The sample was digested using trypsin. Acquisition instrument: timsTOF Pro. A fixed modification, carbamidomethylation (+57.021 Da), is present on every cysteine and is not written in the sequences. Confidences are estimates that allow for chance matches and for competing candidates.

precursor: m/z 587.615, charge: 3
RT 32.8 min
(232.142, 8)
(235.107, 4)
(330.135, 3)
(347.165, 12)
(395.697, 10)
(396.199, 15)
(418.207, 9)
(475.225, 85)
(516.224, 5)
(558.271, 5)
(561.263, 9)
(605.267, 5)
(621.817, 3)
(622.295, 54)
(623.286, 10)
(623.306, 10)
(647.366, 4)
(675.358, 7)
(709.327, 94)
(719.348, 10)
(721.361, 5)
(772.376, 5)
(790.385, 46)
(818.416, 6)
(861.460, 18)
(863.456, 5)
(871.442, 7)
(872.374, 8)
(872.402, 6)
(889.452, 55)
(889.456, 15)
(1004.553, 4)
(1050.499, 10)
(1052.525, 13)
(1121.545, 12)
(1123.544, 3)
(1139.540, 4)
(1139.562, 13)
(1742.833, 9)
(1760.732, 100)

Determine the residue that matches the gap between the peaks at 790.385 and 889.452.
The step is 99.067; valine (V) has residue mass 99.068 and matches it.

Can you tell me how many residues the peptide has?
It has 18 residues.

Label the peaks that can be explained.
ion	m/z
y_2+	232.142
y_3+	347.165
y_4+	418.207
y_5+	475.225
y_6+	622.295
y_7+	709.327
y_8+	872.402
b_8+	675.358
b_9+	790.385
b_9++	395.697
b_10+	889.452
b_11+	1052.525
b_12+	1139.540
y_3-NH3+	330.135
y_6-NH3+	605.267
b_9-H2O+	772.376
b_10-H2O+	871.442
b_12-H2O+	1121.545
b_12-H2O++	561.263
a_8+	647.366
a_10+	861.460
int(SF)	235.107

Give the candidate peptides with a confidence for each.
  APGAHGAIDVYSFGADGR - 0.99